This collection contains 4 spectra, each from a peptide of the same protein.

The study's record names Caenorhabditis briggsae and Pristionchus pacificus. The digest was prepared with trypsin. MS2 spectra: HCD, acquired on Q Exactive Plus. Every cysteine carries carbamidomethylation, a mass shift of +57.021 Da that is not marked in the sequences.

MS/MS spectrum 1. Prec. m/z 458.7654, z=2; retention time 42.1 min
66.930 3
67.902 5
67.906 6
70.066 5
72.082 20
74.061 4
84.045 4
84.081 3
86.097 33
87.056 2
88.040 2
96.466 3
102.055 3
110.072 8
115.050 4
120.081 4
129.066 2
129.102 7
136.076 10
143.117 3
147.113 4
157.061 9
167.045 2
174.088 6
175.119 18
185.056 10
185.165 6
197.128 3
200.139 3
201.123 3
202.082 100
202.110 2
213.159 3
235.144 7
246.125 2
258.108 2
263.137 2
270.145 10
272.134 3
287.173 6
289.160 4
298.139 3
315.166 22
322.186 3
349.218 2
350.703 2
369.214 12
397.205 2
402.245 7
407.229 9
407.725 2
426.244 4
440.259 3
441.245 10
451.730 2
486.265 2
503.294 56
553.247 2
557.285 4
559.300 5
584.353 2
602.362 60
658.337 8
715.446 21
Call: SNIVTINR, probability 0.99
Matched peaks: {"175.119": "y1", "289.160": "y2", "402.245": "y3", "503.294": "y4", "602.362": "y5", "715.446": "y6", "202.082": "b2", "315.166": "b3", "272.134": "y2-NH3", "486.265": "y4-NH3", "584.353": "y5-H2O", "349.218": "y6-H2O(2+)", "185.056": "b2-NH3", "298.139": "b3-NH3", "397.205": "b4-NH3", "174.088": "a2", "287.173": "a3", "185.165": "int IV-CO", "201.123": "int VT", "213.159": "int IV", "72.082": "V immonium", "74.061": "T immonium", "86.097": "L/I immonium", "87.056": "N immonium"}

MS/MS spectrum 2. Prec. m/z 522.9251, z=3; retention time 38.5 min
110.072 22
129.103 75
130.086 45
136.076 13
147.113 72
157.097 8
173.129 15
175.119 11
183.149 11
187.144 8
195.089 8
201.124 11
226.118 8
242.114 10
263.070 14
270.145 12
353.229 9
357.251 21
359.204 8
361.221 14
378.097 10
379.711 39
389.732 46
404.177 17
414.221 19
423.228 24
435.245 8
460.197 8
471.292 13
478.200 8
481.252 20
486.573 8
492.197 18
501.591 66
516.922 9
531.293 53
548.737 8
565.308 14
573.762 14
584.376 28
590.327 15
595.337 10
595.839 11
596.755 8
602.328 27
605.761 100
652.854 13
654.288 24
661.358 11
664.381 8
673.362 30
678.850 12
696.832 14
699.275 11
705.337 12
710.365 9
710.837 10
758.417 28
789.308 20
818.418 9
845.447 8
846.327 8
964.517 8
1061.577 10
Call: M(+15.99)DDKPADGHLNPLK, probability 0.99
Matched peaks: {"147.113": "y1", "357.251": "y3", "471.292": "y4", "584.376": "y5", "361.221": "y6(2+)", "389.732": "y7(2+)", "964.517": "y9", "1061.577": "y10", "531.293": "y10(2+)", "595.337": "y11(2+)", "652.854": "y12(2+)", "710.365": "y13(2+)", "263.070": "b2", "378.097": "b3", "789.308": "b7", "846.327": "b8", "492.197": "b9(2+)", "548.737": "b10(2+)", "605.761": "b11(2+)", "654.288": "b12(2+)", "710.837": "b13(2+)", "129.103": "y1-H2O", "130.086": "y1-NH3", "596.755": "b11-H2O(2+)", "501.591": "p-CH4SO(3+)", "516.922": "p-H2O(3+)", "195.089": "int GH", "110.072": "H immonium", "595.839": "y11(2+)+i"}
Looks chimeric with: LSSPATLNSR (2+, m/z 523.29): y1 175.119, b2 201.124, y5 590.327, y6 661.358, y7 758.417, y8 845.447

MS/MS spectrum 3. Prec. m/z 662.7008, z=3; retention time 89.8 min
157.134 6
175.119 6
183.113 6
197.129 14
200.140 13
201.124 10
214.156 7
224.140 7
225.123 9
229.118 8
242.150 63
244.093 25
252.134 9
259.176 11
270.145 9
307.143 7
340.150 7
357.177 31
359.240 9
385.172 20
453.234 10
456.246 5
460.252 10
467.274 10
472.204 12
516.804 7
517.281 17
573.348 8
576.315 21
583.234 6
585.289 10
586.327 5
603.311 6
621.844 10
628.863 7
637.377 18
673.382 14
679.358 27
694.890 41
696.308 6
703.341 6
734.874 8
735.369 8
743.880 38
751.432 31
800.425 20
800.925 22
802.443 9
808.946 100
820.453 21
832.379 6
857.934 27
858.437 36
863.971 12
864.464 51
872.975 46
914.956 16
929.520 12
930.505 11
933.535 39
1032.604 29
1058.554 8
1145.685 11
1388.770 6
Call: GALQDIDQLVLFRPLCK, probability 0.99
Matched peaks: {"307.143": "y2", "517.281": "y4", "673.382": "y5", "820.453": "y6", "933.535": "y7", "467.274": "y7(2+)", "1032.604": "y8", "516.804": "y8(2+)", "1145.685": "y9", "573.348": "y9(2+)", "637.377": "y10(2+)", "1388.770": "y11", "694.890": "y11(2+)", "751.432": "y12(2+)", "808.946": "y13(2+)", "872.975": "y14(2+)", "929.520": "y15(2+)", "242.150": "b3", "628.863": "y10-NH3(2+)", "800.425": "y13-NH3(2+)", "863.971": "y14-H2O(2+)", "864.464": "y14-NH3(2+)", "224.140": "b3-H2O", "214.156": "a3", "201.124": "int DI-CO", "229.118": "int DI", "244.093": "int QD", "357.177": "int LQD", "456.246": "int DQLV", "472.204": "int QDID", "800.925": "y13-NH3(2+)+i"}

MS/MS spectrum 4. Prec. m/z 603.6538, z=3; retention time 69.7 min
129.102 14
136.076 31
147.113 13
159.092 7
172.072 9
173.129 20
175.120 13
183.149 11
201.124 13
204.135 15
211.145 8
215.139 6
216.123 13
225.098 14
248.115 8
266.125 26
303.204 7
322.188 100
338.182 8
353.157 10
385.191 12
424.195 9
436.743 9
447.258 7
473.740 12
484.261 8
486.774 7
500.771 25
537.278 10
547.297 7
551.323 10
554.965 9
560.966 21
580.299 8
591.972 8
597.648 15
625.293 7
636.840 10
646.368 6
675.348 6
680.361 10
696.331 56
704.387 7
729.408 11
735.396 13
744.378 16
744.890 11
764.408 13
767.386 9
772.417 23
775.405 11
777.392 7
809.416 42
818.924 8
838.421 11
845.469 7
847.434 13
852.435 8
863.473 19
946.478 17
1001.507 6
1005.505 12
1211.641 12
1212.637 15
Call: AGHSALINVHIGTTDFR, probability 0.99
Matched peaks: {"175.120": "y1", "322.188": "y2", "696.331": "y6", "809.416": "y7", "946.478": "y8", "473.740": "y8(2+)", "580.299": "y10(2+)", "636.840": "y11(2+)", "772.417": "y14(2+)", "560.966": "y15(3+)", "266.125": "b3", "353.157": "b4", "424.195": "b5", "537.278": "b6", "764.408": "b8", "863.473": "b9", "500.771": "b10(2+)", "744.378": "b15(2+)", "248.115": "b3-H2O", "845.469": "b9-H2O", "597.648": "p-H2O(3+)", "225.098": "int HS"}

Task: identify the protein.
2-hydroxyacyl-CoA lyase 2 (WBGene00100945, A0A2A6C450, Pristionchus pacificus).

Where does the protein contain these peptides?
GALQDIDQLVLFRPLCK (161-177), SNIVTINR (372-379), MDDKPADGHLNPLK (442-455), AGHSALINVHIGTTDFR (616-632).

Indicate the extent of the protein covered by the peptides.
The protein has 638 residues and they cover 56 of them (9%).